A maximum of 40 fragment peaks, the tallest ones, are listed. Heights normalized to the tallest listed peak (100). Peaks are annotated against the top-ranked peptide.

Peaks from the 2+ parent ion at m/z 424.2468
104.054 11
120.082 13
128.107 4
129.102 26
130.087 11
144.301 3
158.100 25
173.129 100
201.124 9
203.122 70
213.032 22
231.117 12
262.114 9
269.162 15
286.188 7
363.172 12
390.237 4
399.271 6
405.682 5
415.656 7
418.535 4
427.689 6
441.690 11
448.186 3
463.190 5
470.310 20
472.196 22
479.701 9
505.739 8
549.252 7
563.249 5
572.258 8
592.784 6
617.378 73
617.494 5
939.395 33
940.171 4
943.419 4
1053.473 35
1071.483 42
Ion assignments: 104.054 [Imm-M]; 120.082 [Imm-F]; 203.122 [a2]; 231.117 [b2]; 269.162 [y2-17]; 286.188 [y2]; 399.271 [y3]; 470.310 [y4]; 617.378 [y5]
Top candidate: MVFAIPR[Methyl]
Confidence: strong, 90%
Modified residues: methylation on R7; Molecular formula: C40H66N10O8S; Explained intensity: 33%; Bonds covered: 4 of 6; Source protein: Aerobic glycerol-3-phosphate dehydrogenase (glpD, P18158); Residues: 281-287; Species: Bacillus subtilis; Observed mass: 846.479 Da

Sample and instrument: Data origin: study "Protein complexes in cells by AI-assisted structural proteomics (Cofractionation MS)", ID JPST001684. Source species: Bacillus subtilis subsp. subtilis str. 168. Sample conditions: strain: 168. Proteins were subjected to digestion with trypsin. Spectra from Q Exactive.